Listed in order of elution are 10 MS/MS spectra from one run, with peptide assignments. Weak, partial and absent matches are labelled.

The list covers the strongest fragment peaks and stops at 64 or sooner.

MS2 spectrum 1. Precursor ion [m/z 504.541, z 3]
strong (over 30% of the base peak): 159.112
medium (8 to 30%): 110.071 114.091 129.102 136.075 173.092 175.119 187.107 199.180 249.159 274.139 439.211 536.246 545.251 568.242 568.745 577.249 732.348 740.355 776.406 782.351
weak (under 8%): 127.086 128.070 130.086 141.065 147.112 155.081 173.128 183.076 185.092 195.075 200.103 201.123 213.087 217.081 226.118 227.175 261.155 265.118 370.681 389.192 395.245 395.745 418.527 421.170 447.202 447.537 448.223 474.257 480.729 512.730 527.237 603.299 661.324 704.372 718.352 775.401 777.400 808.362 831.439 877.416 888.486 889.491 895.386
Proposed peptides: not identified

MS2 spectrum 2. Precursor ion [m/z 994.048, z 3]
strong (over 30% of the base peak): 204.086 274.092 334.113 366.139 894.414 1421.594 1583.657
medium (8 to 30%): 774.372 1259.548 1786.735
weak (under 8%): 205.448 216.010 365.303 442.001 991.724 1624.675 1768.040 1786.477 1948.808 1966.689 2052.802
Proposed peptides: no confident match

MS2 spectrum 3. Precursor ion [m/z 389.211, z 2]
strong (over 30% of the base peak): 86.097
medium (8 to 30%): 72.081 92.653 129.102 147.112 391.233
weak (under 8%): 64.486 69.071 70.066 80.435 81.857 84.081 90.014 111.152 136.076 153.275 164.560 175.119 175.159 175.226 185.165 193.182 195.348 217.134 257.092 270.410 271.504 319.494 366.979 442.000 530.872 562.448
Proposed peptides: no reliable match

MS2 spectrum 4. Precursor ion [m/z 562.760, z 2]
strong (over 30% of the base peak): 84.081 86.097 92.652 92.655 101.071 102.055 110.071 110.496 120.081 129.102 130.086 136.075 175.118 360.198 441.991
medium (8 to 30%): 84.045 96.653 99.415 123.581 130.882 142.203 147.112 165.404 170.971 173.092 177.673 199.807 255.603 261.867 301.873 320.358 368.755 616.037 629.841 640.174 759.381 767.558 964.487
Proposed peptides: unknown

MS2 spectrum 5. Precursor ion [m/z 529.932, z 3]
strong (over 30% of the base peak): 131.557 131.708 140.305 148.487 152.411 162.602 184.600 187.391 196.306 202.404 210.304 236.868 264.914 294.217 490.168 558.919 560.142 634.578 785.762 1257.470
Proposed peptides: no peptide assigned

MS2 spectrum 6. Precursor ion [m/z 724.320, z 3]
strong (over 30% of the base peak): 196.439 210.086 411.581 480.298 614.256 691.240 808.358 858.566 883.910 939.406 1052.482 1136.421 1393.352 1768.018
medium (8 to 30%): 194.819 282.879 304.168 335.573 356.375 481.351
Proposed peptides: unknown

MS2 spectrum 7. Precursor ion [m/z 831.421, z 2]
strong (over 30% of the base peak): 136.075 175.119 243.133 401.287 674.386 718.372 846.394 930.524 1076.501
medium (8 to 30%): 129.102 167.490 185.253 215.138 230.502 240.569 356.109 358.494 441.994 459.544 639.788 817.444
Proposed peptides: no reliable match

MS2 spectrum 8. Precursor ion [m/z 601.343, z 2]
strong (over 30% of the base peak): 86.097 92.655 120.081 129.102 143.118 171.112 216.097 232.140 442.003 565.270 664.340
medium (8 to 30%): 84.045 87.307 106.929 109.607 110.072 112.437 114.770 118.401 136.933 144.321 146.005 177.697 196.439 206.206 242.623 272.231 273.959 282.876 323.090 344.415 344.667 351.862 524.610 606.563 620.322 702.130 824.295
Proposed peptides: none found

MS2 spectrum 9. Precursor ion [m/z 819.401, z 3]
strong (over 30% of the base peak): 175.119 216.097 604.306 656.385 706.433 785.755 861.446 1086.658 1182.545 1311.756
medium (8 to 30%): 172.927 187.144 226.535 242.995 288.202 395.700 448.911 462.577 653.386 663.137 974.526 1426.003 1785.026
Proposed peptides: not identified

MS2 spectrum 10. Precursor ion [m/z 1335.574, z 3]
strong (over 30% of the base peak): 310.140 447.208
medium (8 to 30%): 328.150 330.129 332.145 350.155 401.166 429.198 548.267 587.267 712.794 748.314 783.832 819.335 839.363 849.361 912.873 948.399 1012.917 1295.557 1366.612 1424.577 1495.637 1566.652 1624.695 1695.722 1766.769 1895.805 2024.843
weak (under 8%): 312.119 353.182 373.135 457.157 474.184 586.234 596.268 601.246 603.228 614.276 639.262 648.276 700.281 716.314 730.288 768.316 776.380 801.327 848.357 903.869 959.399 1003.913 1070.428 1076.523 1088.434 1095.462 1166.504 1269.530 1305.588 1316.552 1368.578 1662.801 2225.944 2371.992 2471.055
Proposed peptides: no peptide assigned

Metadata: Organism of origin: Sparus aurata. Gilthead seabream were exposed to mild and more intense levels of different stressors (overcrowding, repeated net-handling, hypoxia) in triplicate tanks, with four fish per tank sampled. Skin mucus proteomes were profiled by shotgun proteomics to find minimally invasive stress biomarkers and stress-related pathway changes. Sample conditions: material: skin mucus; treatment: hypoxia. The protease used was trypsin. The instrument in this experiment was Q Exactive.